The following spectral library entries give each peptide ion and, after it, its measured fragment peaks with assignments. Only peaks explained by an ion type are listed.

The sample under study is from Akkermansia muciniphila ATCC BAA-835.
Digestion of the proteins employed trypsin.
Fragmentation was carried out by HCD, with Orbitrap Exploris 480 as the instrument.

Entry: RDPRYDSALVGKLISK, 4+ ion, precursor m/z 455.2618
129.102 30 y1-18
130.086 6 y1-17
136.076 25 imm Y
147.112 11 y1
186.124 6 GK internal
213.086 9 DP internal
234.145 8 y2
272.135 100 b2
323.219 5 y6^2
347.228 6 y3
372.755 7 y7^2
402.198 6 b6^2
445.711 6 b7^2
460.316 9 y4
481.227 27 b8^2
516.303 42 y14^3
537.769 31 b9^2
587.304 6 b10^2
588.414 30 y5
615.813 8 b11^2
619.284 5 PRYDS internal
645.427 34 y6
690.320 33 PRYDSA internal
744.495 17 y7
Probability correct: 99%

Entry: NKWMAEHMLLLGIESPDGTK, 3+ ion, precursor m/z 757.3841
104.053 8 imm M
110.071 19 imm H
129.102 45 y1-18
147.113 4 y1
159.091 9 imm W
226.118 17 b2-17
243.146 14 b2
305.182 15 y3
429.225 11 b3
449.205 32 b7^2
506.208 6 b8-17^2
514.726 33 b8^2
517.261 32 y5
562.756 6 b9-17^2
571.268 46 b9^2
604.293 30 y6
627.810 25 b10^2
684.351 7 b11^2
712.860 8 b12^2
715.326 7 y7-18
733.336 30 y7
760.340 8 b6
846.423 16 y8
885.429 6 y9-18
897.409 11 b7
903.443 100 y9
921.456 10 y17^2
998.509 4 y10-18
1014.502 23 y18^2
1016.527 48 y10
1129.610 27 y11
1141.532 9 b9
1242.693 15 y12
1254.617 8 b10
1373.734 7 y13
Probability correct: 99%

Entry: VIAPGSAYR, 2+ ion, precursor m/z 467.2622
136.076 2 imm Y
141.102 5 AP-28 internal
155.082 2 PG internal
169.097 3 AP internal
175.119 8 y1
185.165 60 a2
213.160 49 b2
284.197 7 b3
313.150 1 APGS internal
316.661 4 y6-18^2
321.156 1 y2-17
325.666 70 y6^2
338.182 6 y2
361.184 9 y7^2
409.220 2 y3
476.212 1 PGSAY internal
496.250 6 y4
553.273 30 y5
633.297 4 y6-17
650.325 100 y6
703.349 5 y7-18
704.340 5 y7-17
721.362 90 y7
834.448 7 y8
Probability correct: 99%

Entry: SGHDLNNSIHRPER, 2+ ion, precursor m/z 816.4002
110.071 5 imm H
112.087 2 imm R-17
157.108 2 y1-18
175.119 21 y1
282.119 5 b3
384.187 3 y3-17
397.146 12 b4
401.214 18 y3
510.231 6 b5
540.285 4 y4-17
557.317 2 y4
609.821 4 y10-17^2
618.333 68 y10^2
624.272 4 b6
667.336 4 y11-17^2
675.846 9 y11^2
677.345 4 y5-17
694.376 3 y5
729.349 3 b13^2
735.857 5 y12-17^2
744.376 7 y12^2
807.890 100 precursor-17^2
825.348 3 b8
877.466 3 y7-17
894.485 3 y7
920.427 3 b9-18
938.426 3 b9
1075.490 4 b10
1214.562 2 b11-17
1231.594 10 b11
1457.690 13 b13
Probability correct: 90%

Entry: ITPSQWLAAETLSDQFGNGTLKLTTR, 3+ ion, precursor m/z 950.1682
101.071 27 imm Q
120.081 48 imm F
175.119 17 y1
185.092 18 PS internal
187.144 41 a2
215.139 29 b2
295.140 32 PSQ-18 internal
313.151 45 PSQ internal
377.214 16 y3
490.302 16 y4
499.227 32 PSQW internal
612.316 29 PSQWL internal
683.354 19 PSQWLA internal
769.398 14 y14^2
825.942 17 y15^2
826.455 14 b7
876.476 22 y16^2
878.794 48 y24^3
932.469 14 y17-17^2
940.993 34 y17^2
976.507 50 y18^2
1003.529 20 y19-17^2
1012.028 100 y19^2
1060.603 39 y10
1068.574 68 y20^2
1161.615 56 y21^2
1207.676 18 y11
1269.155 17 y23^2
1317.719 44 y12-18
1335.742 16 y12
1537.796 18 y14
Probability correct: 99%